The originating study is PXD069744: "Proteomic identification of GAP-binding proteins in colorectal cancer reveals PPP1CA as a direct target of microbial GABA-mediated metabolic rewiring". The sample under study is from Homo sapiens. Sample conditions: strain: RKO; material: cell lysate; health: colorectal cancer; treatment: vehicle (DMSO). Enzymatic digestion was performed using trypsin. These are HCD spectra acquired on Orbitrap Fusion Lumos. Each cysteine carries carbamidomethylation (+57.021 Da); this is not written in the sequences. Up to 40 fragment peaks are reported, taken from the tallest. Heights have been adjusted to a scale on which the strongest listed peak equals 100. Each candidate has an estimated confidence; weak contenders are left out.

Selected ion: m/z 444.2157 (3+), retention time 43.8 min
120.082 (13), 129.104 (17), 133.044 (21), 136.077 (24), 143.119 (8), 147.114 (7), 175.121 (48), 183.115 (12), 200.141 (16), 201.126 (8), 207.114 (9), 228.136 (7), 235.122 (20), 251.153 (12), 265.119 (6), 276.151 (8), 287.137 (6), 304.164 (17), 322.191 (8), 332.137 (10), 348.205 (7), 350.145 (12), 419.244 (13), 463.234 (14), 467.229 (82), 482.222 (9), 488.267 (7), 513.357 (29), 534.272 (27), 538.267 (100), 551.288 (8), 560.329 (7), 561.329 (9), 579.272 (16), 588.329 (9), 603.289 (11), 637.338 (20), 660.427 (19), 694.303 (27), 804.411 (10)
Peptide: DPHLACVAYER
Confidence: 99%
Formula: C57H87N17O18S; Calculated mass: 1329.6136 Da; Mass error: +8.8 ppm; Explained intensity: 69%; Cleavages seen: 8 of 10; Measured neutral mass: 1329.625 Da
Peaks accounted for:
120.082 13 ?
129.104 17 ?
133.044 21 immonium C(cam)
136.077 24 immonium Y
143.119 8 ?
147.114 7 ?
175.121 48 y1
183.115 12 ?
200.141 16 ?
201.126 8 ?
207.114 9 ?
228.136 7 ?
235.122 20 int. PH
251.153 12 int. HL
265.119 6 ?
276.151 8 ?
287.137 6 y2-NH3
304.164 17 y2
322.191 8 int. HLA
332.137 10 b3-H2O
348.205 7 int. PHL
350.145 12 b3
419.244 13 int. PHLA
463.234 14 b4
467.229 82 y3
482.222 9 int. HLAC
488.267 7 ?
513.357 29 ?
534.272 27 b5
538.267 100 y4
551.288 8 ?
560.329 7 ?
561.329 9 ?
579.272 16 int. PHLAC
588.329 9 ?
603.289 11 ?
637.338 20 y5
660.427 19 ?
694.303 27 b6
804.411 10 ?